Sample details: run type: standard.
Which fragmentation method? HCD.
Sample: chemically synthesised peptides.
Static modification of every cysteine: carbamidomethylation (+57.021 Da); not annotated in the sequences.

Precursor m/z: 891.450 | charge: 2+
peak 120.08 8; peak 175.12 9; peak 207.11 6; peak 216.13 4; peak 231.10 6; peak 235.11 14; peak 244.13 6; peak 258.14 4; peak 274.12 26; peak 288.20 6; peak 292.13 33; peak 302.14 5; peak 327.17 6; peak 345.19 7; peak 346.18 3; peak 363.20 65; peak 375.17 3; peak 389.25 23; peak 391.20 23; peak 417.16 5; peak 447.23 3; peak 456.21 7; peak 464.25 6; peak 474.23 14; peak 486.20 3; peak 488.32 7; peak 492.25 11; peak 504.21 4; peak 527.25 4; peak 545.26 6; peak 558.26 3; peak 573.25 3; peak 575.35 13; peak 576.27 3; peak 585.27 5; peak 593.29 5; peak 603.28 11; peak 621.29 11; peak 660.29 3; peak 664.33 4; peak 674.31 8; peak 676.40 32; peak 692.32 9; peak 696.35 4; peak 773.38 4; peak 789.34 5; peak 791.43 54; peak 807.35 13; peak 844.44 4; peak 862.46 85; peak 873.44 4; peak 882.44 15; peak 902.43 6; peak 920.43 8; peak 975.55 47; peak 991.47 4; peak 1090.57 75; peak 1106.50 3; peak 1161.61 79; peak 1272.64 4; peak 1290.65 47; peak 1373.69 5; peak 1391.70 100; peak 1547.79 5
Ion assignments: 1391.70 [y13] | 862.46 [y8] | 1161.61 [y11] | 1090.57 [y10] | 363.20 [a4] | 791.43 [y7] | 1290.65 [y12] | 975.55 [y9] | 292.13 [b3] | 676.40 [y6] | 274.12 [b3-H2O] | 389.25 [y3] | 391.20 [b4] | 882.44 [prec-H2O^2] | 474.23 [b5-H2O] | 235.11 [b2] | 575.35 [y5] | 807.35 [b8] | 492.25 [b5] | 621.29 [b6] | 603.28 [b6-H2O] | 692.32 [b7] | 175.12 [y1] | 674.31 [b7-H2O] | 120.08 [F immonium] | 920.43 [b9] | 488.32 [y4] | 231.10 [int(TE)] | 288.20 [y2] | 207.11 [a2] | 244.13 [int(SGV)] | 464.25 [a5] | 902.43 [b9-H2O] | 417.16 [int(TEAD)] | 1373.69 [y13-H2O] | 593.29 [a6] | 302.14 [int(TEA)] | 1547.79 [y15] | 789.34 [b8-H2O] | 258.14 [int(GVT)] | 991.47 [b10] | 664.33 [a7] | 696.35 [y13^2] | 1272.64 [y12-H2O] | 1106.50 [b11]
Assignment: FSGVTEADLADTSVTLR - 99%
Molecular formula: C76H124N20O29
Cleavages seen: 15 of 16
Neutral mass: 1780.885 Da
Residues whose order the peaks leave open: F1-S2